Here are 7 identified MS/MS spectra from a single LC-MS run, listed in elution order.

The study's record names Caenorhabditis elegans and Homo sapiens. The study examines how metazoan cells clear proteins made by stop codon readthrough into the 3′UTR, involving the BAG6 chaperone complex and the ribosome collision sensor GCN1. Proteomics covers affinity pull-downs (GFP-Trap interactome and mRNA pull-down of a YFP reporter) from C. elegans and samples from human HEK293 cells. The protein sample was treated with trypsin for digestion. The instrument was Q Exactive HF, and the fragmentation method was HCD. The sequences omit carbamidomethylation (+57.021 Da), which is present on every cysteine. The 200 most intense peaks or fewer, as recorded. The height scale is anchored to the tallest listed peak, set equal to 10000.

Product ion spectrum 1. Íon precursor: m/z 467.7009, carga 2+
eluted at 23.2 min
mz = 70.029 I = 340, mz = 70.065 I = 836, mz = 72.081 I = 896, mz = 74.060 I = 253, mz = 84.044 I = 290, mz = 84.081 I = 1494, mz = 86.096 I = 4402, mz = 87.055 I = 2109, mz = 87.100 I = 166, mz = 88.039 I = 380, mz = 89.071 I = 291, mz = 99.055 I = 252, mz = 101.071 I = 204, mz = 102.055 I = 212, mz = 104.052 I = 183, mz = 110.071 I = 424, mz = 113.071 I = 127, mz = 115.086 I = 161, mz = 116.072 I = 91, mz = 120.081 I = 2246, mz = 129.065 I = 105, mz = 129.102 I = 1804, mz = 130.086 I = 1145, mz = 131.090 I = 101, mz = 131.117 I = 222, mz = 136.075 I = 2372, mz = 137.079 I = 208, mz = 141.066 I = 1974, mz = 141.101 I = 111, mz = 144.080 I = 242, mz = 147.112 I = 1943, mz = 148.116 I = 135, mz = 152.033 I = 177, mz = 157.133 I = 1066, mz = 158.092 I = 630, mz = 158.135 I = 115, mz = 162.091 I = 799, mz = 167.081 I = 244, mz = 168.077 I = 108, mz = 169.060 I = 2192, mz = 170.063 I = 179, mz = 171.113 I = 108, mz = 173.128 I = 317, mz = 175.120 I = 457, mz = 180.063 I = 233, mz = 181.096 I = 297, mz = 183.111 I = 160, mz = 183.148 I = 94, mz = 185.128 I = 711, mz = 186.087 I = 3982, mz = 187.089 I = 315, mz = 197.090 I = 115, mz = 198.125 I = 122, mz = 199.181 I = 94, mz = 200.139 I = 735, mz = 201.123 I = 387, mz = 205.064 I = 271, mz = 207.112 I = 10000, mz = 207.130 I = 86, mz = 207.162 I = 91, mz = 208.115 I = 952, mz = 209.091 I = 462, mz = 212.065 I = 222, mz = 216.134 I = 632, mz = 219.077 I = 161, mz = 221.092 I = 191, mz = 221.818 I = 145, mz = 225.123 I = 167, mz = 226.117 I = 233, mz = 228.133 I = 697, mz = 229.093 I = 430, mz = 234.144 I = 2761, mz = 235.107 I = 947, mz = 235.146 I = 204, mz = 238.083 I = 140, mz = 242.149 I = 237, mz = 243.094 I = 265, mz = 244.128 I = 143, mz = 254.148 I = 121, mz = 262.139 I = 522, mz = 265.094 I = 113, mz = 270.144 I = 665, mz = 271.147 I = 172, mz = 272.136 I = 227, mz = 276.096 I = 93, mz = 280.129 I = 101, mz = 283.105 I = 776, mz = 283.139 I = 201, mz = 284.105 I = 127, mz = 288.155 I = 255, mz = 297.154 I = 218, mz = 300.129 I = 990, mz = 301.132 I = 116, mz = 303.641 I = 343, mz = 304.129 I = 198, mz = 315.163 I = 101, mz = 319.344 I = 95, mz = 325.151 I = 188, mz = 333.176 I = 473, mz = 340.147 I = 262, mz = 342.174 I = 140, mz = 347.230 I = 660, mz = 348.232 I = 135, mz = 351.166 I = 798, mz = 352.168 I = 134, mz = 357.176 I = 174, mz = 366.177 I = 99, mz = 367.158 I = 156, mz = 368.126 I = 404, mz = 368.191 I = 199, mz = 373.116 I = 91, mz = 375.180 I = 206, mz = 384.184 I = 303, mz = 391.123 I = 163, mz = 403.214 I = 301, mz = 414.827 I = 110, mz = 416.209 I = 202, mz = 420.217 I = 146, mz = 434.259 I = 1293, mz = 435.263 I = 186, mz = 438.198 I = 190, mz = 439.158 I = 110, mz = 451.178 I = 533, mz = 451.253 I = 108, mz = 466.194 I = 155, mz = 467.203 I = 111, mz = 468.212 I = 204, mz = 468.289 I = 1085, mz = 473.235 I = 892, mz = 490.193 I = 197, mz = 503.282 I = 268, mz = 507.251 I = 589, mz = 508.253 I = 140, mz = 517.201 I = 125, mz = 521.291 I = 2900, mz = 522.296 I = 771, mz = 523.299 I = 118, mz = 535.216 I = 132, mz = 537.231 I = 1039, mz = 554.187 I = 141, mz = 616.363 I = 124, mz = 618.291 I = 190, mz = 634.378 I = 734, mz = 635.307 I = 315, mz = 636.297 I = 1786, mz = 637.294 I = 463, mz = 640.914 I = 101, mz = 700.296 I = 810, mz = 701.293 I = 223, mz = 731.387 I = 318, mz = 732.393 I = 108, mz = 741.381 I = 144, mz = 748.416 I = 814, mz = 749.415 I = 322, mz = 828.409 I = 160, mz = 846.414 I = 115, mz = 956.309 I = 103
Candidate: SFYGM[Oxidation]ADK (0.99)
Modifications: oxidation on M5
Theoretical neutral mass: 933.3902 Da
Share of listed intensity explained: 35%
Backbone bonds with an ion: 5 of 7
Labelled peaks: y_1 = 147.112; y_2 = 262.139; y_3 = 333.176; y_5 = 537.231; y_6 = 700.296; b_2 = 235.107; y_1-H2O = 129.102; y_1-NH3 = 130.086; y_2-H2O = 244.128; y_3-H2O = 315.163; y_5-CH4SO = 473.235; y_6-CH4SO = 636.297; a_2 = 207.112; int(YGM[Oxidation]) = 368.126; immonium K-NH3 = 84.081; immonium D = 88.039; immonium M = 104.052; immonium F = 120.081; immonium Y = 136.075; y_1-NH3 13C = 131.090; immonium Y 13C = 137.079; y_1 13C = 148.116; a_2 13C = 208.115; y_6 13C = 701.293
Further peaks fit a co-eluting peptide: ANNLSSLSK/2 at m/z 467.25, with b_2 = 186.087; y_2 = 234.144; b_3 = 300.129; y_3 = 347.230; y_4 = 434.259; y_5 = 521.291; y_6 = 634.378; y_7 = 748.416

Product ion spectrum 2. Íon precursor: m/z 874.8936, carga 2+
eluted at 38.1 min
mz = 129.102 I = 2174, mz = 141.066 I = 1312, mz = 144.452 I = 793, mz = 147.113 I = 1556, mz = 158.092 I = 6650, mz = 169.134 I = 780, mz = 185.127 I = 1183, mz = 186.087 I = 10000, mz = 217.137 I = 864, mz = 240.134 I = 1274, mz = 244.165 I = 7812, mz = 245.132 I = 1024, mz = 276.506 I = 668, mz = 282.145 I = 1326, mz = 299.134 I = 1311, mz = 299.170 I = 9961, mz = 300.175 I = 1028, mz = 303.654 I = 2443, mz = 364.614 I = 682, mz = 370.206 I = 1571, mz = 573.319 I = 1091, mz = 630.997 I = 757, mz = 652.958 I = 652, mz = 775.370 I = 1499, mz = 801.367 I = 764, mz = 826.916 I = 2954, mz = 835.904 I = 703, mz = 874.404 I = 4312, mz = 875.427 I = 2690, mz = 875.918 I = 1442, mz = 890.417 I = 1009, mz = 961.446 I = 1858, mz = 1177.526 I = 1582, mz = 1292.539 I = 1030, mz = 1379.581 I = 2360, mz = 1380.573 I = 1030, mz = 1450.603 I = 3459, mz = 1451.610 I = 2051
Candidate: NAIASDSEADSDTEVPK (0.99)
Modifications: none
Theoretical neutral mass: 1747.7748 Da
Share of listed intensity explained: 70%
Backbone bonds with an ion: 11 of 16
Labelled peaks: y_1 = 147.113; y_2 = 244.165; y_5 = 573.319; y_7 = 775.370; y_8 = 890.417; y_9 = 961.446; y_11 = 1177.526; y_12 = 1292.539; y_13 = 1379.581; y_14 = 1450.603; b_2 = 186.087; b_3 = 299.170; b_4 = 370.206; y_1-H2O = 129.102; b_3-NH3 = 282.145; a_2 = 158.092; int(AI) = 185.127; b_3 13C = 300.175; y_13 13C = 1380.573; y_14 13C = 1451.610

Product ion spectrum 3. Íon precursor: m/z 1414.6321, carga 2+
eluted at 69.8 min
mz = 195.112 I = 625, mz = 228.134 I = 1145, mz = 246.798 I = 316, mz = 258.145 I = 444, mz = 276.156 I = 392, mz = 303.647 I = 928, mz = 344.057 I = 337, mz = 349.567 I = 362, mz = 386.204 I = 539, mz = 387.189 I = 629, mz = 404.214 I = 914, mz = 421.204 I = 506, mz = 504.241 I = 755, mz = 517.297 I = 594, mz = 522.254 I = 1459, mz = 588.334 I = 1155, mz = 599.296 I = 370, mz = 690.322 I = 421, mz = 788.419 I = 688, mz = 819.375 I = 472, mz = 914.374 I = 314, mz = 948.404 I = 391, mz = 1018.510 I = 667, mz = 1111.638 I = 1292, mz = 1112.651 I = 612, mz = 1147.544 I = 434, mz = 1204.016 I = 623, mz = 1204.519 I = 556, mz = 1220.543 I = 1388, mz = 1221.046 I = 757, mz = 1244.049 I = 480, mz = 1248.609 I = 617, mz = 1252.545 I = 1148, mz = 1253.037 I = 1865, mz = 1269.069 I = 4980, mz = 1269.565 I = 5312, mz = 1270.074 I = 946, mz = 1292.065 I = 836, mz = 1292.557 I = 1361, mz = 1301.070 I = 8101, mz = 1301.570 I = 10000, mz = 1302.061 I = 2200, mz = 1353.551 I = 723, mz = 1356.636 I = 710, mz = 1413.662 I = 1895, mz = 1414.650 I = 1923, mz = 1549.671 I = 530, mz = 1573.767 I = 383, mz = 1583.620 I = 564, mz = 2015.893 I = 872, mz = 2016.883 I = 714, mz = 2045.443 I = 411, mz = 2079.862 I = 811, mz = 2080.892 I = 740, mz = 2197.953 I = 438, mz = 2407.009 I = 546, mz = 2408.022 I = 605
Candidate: VQPPPETPAEEEM[Oxidation]ETETEAEALQEK (0.99)
Modifications: oxidation on M13
Theoretical neutral mass: 2827.2593 Da
Share of listed intensity explained: 79%
Backbone bonds with an ion: 12 of 24
Labelled peaks: y_2 = 276.156; y_3 = 404.214; y_4 = 517.297; y_5 = 588.334; y_7 = 788.419; y_9 = 1018.510; y_10 = 1147.544; y_11 = 1248.609; y_18 = 2079.862; y_21 = 2407.009; y_21^2 = 1204.016; y_22^2 = 1252.545; y_23^2 = 1301.070; b_2 = 228.134; y_2-H2O = 258.145; y_3-H2O = 386.204; y_3-NH3 = 387.189; y_18-CH4SO = 2015.893; y_22-CH4SO^2 = 1220.543; y_22-NH3^2 = 1244.049; y_23-CH4SO^2 = 1269.069; y_23-H2O^2 = 1292.065; int(PP) = 195.112; int(PPPE) = 421.204; int(PPPET) = 522.254; y_21^2 13C = 1204.519; y_22-CH4SO^2 13C = 1221.046; y_22^2 13C = 1253.037; y_23-CH4SO^2 13C = 1269.565; y_23-CH4SO^2 13C2 = 1270.074; y_23-H2O^2 13C = 1292.557; y_23^2 13C = 1301.570; y_23^2 13C2 = 1302.061; y_18-CH4SO 13C = 2016.883; y_21 13C = 2408.022

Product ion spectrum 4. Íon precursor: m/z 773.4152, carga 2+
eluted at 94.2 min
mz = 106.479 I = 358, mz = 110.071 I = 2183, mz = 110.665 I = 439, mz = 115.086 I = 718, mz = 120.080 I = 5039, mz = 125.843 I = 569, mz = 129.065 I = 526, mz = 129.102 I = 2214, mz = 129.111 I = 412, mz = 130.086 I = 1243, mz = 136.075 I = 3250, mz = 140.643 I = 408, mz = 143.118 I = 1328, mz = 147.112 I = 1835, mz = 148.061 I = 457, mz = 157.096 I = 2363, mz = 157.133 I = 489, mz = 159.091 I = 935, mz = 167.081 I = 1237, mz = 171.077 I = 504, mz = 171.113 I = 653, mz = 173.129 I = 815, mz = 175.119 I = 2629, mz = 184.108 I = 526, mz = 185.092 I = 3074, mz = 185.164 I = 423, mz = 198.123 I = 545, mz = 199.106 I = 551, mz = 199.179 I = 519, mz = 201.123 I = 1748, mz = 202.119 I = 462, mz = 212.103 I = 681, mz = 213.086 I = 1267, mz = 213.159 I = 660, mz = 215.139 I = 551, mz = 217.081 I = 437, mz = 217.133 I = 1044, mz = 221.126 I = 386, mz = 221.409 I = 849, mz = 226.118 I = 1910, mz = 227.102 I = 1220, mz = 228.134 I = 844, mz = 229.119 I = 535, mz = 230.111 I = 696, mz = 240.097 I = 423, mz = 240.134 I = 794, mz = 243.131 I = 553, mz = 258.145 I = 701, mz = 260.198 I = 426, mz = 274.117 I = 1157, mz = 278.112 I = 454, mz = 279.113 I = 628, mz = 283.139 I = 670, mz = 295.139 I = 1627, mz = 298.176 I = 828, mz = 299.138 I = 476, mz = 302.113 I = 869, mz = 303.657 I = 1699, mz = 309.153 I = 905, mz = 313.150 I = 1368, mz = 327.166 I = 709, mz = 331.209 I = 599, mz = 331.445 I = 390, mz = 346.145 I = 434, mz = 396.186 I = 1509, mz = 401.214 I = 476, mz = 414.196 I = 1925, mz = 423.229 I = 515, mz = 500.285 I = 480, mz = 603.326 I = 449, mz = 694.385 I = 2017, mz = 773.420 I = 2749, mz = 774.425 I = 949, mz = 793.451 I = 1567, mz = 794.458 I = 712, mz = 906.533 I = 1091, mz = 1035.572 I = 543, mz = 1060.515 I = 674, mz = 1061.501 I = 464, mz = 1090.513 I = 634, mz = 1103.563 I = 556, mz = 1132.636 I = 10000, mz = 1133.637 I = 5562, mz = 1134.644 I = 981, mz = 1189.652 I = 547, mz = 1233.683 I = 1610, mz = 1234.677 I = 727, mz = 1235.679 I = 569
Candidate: SPQTPELVSALTFR (0.99)
Modifications: none
Theoretical neutral mass: 1544.8199 Da
Share of listed intensity explained: 58%
Backbone bonds with an ion: 9 of 13
Labelled peaks: y_1 = 175.119; y_3 = 423.229; y_6 = 694.385; y_7 = 793.451; y_8 = 906.533; y_9 = 1035.572; y_10 = 1132.636; y_11 = 1233.683; b_2 = 185.092; b_3 = 313.150; b_4 = 414.196; b_2-H2O = 167.081; b_3-H2O = 295.139; b_4-H2O = 396.186; a_2 = 157.096; int(TP-CO) = 171.113; int(LV-CO) = 185.164; int(PQ-CO) = 198.123; int(TP) = 199.106; int(QT-CO) = 202.119; int(QT-H2O) = 212.103; int(LV) = 213.159; int(LT) = 215.139; int(PQ) = 226.118; int(PE) = 227.102; int(QT) = 230.111; int(VSA-H2O) = 240.134; int(EL) = 243.131; int(VSA) = 258.145; int(PQT-H2O) = 309.153; int(PQT) = 327.166; immonium F = 120.080; immonium R = 129.111; y_7 13C = 794.458; y_10 13C = 1133.637; y_10 13C2 = 1134.644; y_11 13C = 1234.677; y_11 13C2 = 1235.679

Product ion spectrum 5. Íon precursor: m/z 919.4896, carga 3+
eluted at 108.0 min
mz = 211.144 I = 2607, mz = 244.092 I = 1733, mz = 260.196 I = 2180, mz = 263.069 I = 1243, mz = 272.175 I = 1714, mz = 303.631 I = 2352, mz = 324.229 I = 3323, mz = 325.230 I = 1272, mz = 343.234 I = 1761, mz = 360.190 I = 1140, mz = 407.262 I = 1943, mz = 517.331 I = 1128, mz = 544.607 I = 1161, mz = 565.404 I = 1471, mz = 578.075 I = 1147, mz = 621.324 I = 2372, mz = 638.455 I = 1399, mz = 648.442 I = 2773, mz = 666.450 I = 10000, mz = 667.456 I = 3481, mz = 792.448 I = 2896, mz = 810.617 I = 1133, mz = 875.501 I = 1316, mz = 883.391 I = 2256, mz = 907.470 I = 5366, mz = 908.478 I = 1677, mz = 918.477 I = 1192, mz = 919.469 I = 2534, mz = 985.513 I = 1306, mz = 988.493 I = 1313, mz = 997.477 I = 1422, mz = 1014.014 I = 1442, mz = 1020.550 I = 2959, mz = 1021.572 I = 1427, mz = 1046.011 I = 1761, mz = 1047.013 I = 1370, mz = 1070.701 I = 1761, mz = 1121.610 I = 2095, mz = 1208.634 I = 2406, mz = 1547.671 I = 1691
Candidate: KLTPLLPPPLTDM[Oxidation]DSTLDSSTGSLLK (0.90)
Modifications: oxidation on M13
Theoretical neutral mass: 2755.4565 Da
Share of listed intensity explained: 69%
Backbone bonds with an ion: 11 of 25
Labelled peaks: y_2 = 260.196; y_5 = 517.331; y_8 = 792.448; y_9 = 907.470; y_10 = 1020.550; y_11 = 1121.610; y_12 = 1208.634; y_19^2 = 997.477; y_20^2 = 1046.011; b_3 = 343.234; b_6 = 666.450; b_10 = 1070.701; y_19-H2O^2 = 988.493; y_20-CH4SO^2 = 1014.014; b_6-H2O = 648.442; a_6 = 638.455; int(PL) = 211.144; int(DM[Oxidation]) = 263.069; int(PLL) = 324.229; int(PPPLTD) = 621.324; int(PLL) 13C = 325.230; b_6 13C = 667.456; y_9 13C = 908.478

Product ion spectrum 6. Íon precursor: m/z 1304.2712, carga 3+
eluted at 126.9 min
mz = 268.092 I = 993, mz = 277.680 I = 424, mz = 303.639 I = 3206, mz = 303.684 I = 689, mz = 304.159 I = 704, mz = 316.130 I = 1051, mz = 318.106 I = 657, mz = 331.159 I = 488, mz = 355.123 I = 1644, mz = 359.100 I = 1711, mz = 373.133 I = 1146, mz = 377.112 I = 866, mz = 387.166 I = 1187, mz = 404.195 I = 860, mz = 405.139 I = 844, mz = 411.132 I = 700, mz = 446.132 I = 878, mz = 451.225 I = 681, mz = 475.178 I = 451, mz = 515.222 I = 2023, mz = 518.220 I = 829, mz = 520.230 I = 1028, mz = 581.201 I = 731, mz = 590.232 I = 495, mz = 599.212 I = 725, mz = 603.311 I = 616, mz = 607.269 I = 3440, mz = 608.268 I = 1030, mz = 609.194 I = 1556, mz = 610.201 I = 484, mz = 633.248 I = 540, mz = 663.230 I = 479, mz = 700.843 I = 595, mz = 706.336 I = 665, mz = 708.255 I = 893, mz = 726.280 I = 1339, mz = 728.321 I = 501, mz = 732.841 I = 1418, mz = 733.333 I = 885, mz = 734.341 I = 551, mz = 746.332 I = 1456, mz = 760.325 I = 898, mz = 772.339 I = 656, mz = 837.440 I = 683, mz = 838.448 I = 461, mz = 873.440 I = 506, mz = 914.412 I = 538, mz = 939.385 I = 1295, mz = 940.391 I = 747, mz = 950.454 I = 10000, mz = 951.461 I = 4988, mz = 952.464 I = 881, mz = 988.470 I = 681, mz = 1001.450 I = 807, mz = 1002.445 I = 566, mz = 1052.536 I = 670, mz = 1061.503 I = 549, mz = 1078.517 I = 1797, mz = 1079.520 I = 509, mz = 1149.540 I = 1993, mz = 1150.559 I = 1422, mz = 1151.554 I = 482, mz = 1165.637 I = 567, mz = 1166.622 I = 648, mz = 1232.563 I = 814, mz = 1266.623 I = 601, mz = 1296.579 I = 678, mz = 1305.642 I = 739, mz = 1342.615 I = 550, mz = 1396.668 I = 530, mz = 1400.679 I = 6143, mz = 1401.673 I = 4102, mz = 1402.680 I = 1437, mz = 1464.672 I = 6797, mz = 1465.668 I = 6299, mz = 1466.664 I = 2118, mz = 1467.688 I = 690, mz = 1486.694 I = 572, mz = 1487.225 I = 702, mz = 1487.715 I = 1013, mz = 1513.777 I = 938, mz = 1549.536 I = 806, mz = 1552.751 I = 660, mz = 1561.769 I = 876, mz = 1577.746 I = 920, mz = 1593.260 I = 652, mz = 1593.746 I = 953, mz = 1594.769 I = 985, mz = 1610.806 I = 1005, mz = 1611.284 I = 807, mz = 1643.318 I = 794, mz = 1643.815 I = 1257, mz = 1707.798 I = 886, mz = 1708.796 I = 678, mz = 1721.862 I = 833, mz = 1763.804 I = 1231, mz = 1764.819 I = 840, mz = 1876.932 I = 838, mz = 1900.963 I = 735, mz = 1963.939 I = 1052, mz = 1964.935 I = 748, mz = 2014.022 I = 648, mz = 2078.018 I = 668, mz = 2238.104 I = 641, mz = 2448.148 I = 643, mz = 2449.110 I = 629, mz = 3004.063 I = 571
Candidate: DTCSYVNVEDVSGAISHLSLGEIPAM[Oxidation]AQPFVSSEER (0.90)
Modifications: oxidation on M26
Theoretical neutral mass: 3909.8037 Da
Share of listed intensity explained: 59%
Backbone bonds with an ion: 16 of 35
Labelled peaks: y_2 = 304.159; y_4 = 520.230; y_5 = 607.269; y_6 = 706.336; y_8 = 950.454; y_9 = 1078.517; y_10 = 1149.540; y_11 = 1296.579; y_13 = 1464.672; y_13^2 = 732.841; y_14 = 1577.746; y_16 = 1763.804; y_17 = 1876.932; y_18 = 1963.939; y_28^2 = 1486.694; y_30^2 = 1593.260; b_3 = 377.112; b_6 = 726.280; b_8 = 939.385; y_5-NH3 = 590.232; y_9-NH3 = 1061.503; y_13-CH4SO = 1400.679; y_13-CH4SO^2 = 700.843; b_3-H2O = 359.100; b_4-H2O = 446.132; b_5-H2O = 609.194; b_6-H2O = 708.255; int(PAM[Oxidation]) = 316.130; int(PAM[Oxidation]A) = 387.166; int(CSY) = 411.132; y_5 13C = 608.268; b_5-H2O 13C = 610.201; b_8 13C = 940.391; y_8 13C = 951.461; y_8 13C2 = 952.464; y_9 13C = 1079.520; y_13-CH4SO 13C = 1401.673; y_13-CH4SO 13C2 = 1402.680; y_13 13C = 1465.668; y_13 13C2 = 1466.664; y_16 13C = 1764.819; y_18 13C = 1964.935

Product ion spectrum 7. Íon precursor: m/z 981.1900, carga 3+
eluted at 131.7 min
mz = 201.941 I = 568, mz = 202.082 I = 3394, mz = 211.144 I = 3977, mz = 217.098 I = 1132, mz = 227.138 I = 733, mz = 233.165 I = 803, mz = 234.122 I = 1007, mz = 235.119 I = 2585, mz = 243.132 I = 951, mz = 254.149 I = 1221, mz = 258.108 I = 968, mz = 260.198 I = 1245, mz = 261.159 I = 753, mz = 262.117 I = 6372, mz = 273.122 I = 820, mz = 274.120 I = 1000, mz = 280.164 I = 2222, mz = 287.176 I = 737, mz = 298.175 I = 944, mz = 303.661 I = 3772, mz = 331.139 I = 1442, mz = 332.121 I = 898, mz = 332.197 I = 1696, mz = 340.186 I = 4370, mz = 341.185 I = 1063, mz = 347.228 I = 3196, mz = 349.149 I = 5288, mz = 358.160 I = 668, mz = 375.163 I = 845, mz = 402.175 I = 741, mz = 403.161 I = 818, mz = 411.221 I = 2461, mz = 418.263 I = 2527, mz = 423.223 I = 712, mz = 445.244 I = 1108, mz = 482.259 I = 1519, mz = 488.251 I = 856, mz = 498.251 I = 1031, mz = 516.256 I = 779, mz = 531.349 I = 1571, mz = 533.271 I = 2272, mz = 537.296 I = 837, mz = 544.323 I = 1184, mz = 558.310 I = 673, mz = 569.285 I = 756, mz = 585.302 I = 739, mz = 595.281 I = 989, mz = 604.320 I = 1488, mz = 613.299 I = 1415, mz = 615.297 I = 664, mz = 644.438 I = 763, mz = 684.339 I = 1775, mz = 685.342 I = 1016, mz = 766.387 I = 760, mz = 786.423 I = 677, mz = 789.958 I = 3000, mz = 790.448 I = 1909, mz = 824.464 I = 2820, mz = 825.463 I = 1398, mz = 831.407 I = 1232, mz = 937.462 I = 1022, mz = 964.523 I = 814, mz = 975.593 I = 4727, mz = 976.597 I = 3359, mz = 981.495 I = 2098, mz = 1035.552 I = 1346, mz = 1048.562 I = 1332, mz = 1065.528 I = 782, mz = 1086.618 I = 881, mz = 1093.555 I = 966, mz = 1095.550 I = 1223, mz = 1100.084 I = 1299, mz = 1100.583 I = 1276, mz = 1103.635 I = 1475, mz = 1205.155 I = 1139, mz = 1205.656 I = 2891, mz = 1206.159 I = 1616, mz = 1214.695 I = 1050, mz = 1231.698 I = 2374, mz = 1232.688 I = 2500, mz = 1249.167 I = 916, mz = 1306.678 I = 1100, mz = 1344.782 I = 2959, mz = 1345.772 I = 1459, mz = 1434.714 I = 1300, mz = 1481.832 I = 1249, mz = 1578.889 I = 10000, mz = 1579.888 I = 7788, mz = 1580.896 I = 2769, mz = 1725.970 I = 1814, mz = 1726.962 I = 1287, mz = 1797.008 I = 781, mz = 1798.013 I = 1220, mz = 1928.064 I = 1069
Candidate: AIFNSPLEAAMAFPHLQQPSFLLASLK (0.99)
Modifications: none
Theoretical neutral mass: 2940.5572 Da
Share of listed intensity explained: 57%
Backbone bonds with an ion: 18 of 26
Labelled peaks: y_2 = 260.198; y_3 = 347.228; y_4 = 418.263; y_5 = 531.349; y_6 = 644.438; y_9 = 975.593; y_10 = 1103.635; y_11 = 1231.698; y_12 = 1344.782; y_13 = 1481.832; y_14 = 1578.889; y_14^2 = 789.958; y_15 = 1725.970; y_16 = 1797.008; y_17 = 1928.064; y_17^2 = 964.523; y_19^2 = 1035.552; y_20^2 = 1100.084; y_22^2 = 1205.155; b_3 = 332.197; b_5 = 533.271; y_10-NH3 = 1086.618; y_11-NH3 = 1214.695; b_6-NH3 = 613.299; int(AAM) = 274.120; int(SPL-H2O) = 280.164; int(SPL) = 298.175; int(FNS-H2O) = 331.139; int(PLE) = 340.186; int(FNS) = 349.149; int(PLEA) = 411.221; int(PSFL) = 445.244; int(PLEAA) = 482.259; int(PHLQQ) = 604.320; y_9 13C = 976.597; y_20^2 13C = 1100.583; y_22^2 13C = 1205.656; y_22^2 13C2 = 1206.159; y_14 13C = 1579.888; y_14 13C2 = 1580.896; y_15 13C = 1726.962; y_16 13C = 1798.013